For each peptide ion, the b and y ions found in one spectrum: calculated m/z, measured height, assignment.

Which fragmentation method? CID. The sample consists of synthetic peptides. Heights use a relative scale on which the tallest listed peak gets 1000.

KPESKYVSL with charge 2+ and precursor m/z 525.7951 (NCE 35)
922.488 <1000> y8+, 919.488 <20> b8+, 832.456 <720> b7+
825.435 <350> y7+, 733.388 <120> b6+, 696.393 <250> y6+
609.361 <40> y5+, 570.325 <150> b5+, 481.266 <40> y4+
461.748 <950> y8++, 460.248 <430> b8++, 442.230 <190> b4+
416.732 <390> b7++, 367.198 <10> b6++, 355.198 <90> b3+
318.202 <50> y3+, 226.155 <240> b2+, 219.134 <430> y2+

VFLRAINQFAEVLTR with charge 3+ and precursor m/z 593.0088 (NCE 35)
1289.700 <20> b11+, 1160.657 <30> b10+, 1089.620 <50> b9+
1077.569 <30> y9+, 963.526 <40> y8+, 942.552 <170> b8+
839.475 <100> y14++, 835.467 <280> y7+, 814.493 <160> b7+
801.954 <170> b14++, 765.941 <580> y13++, 751.430 <360> b13++
709.399 <90> y12++, 700.450 <190> b6+, 694.888 <680> b12++
688.399 <1000> y6+, 645.354 <740> b11++, 631.349 <90> y11++
617.362 <770> y5+, 587.366 <90> b5+, 580.832 <560> b10++
545.314 <830> b9++, 539.288 <120> y9++, 516.329 <50> b4+
488.319 <480> y4+, 482.267 <90> y8++, 471.780 <290> b8++
418.237 <90> y7++, 407.750 <40> b7++, 389.251 <450> y3+
350.729 <30> b6++, 344.703 <40> y6++, 309.184 <20> y5++
276.167 <250> y2+, 258.668 <30> b4++, 247.144 <60> b2+
175.119 <30> y1+

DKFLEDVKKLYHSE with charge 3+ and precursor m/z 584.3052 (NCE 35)
1003.557 <12> y8+, 975.515 <24> b8+, 904.489 <36> y7+
847.420 <48> b7+, 818.441 <48> y13++, 802.428 <181> b13++
776.394 <205> y6+, 758.912 <193> b12++, 754.393 <1000> y12++
748.351 <422> b6+, 690.382 <60> b11++, 680.859 <313> y11++
648.299 <108> y5+, 633.324 <96> b5+, 624.317 <133> y10++
608.850 <48> b10++, 559.796 <120> y9++, 552.308 <72> b9++
535.215 <313> y4+, 504.282 <60> b4+, 502.282 <855> y8++
488.261 <24> b8++, 452.748 <96> y7++, 391.198 <84> b3+
388.701 <60> y6++, 374.679 <24> b6++, 372.151 <48> y3+
244.129 <72> b2+, 235.092 <72> y2+

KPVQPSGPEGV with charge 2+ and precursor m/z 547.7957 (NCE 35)
977.505 <70> b10+, 966.489 <10> y10+, 920.484 <330> b9+
869.436 <50> y9+, 791.441 <20> b8+, 770.368 <140> y8+
694.388 <170> b7+, 642.309 <1000> y7+, 637.367 <180> b6+
489.256 <600> b10++, 460.745 <280> b9++, 458.225 <140> y5+
453.282 <470> b4+, 401.203 <100> y4+, 396.224 <40> b8++
325.223 <160> b3+, 304.150 <10> y3+, 226.155 <70> b2+
175.108 <50> y2+

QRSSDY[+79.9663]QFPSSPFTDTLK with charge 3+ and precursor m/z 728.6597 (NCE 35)
1239.626 <20> y11+, 1092.557 <640> y10+, 1028.457 <10> y17++
1019.433 <50> b17++, 995.504 <70> y9+, 962.891 <10> b16++
950.406 <10> y16++, 945.346 <110> b7+, 912.367 <20> b15++
908.472 <80> y8+, 863.374 <20> y14++, 854.854 <20> b14++
821.440 <190> y7+, 817.288 <20> b6+, 804.330 <10> b13++
684.346 <60> y12++, 682.269 <140> b11++, 638.753 <50> b10++
620.316 <150> y11++, 595.237 <90> b9++, 577.319 <20> y5+
574.258 <30> b5+, 546.782 <1000> y10++, 476.271 <10> y4+
473.177 <100> b7++, 459.231 <30> b4+, 454.740 <40> y8++
411.224 <30> y7++, 409.147 <10> b6++, 372.199 <20> b3+
362.697 <10> y6++, 361.245 <20> y3+

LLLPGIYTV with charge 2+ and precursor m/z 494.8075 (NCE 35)
871.529 <60> b8+, 770.481 <50> b7+, 649.356 <570> y6+
607.418 <1000> b6+, 437.312 <80> b4+, 382.197 <760> y3+
340.259 <280> b3+, 227.175 <170> b2+, 219.134 <30> y2+

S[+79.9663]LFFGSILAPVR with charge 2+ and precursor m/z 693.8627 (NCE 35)
1212.606 <30> b11+, 1106.636 <50> y10+, 1016.485 <100> b9+
959.567 <450> y9+, 945.448 <90> b8+, 832.364 <40> b7+
812.499 <380> y8+, 755.477 <100> y7+, 719.280 <20> b6+
668.445 <150> y6+, 632.248 <40> b5+, 575.227 <60> b4+
555.361 <490> y5+, 553.821 <90> y10++, 480.287 <20> y9++
442.277 <1000> y4+, 428.158 <490> b3+, 371.240 <880> y3+
334.726 <10> y6++, 281.090 <20> b2+, 274.187 <10> y2+

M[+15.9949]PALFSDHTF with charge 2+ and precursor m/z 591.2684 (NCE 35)
1034.494 <62> y9+, 1016.451 <49> b9+, 937.441 <271> y8+
915.403 <136> b8+, 866.404 <432> y7+, 778.344 <86> b7+
753.320 <691> y6+, 663.317 <25> b6+, 606.252 <370> y5+
576.285 <136> b5+, 519.220 <136> y4+, 517.751 <136> y9++
508.729 <1000> b9++, 469.224 <12> y8++, 458.205 <247> b8++
429.217 <383> b4+, 404.193 <74> y3+, 316.133 <210> b3+
267.134 <123> y2+, 245.095 <284> b2+

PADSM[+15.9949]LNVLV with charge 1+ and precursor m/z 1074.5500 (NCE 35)
957.471 <620> b9+, 844.387 <1000> b8+, 791.433 <20> y7+
745.319 <240> b7+, 704.401 <10> y6+, 631.276 <190> b6+
518.192 <70> b5+, 371.156 <20> b4+

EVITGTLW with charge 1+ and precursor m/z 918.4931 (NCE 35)
714.403 <1000> b7+, 690.382 <207> y6+, 601.319 <414> b6+
577.298 <466> y5+, 500.271 <34> b5+, 476.250 <34> y4+
443.250 <34> b4+, 342.202 <34> b3+, 318.181 <34> y2+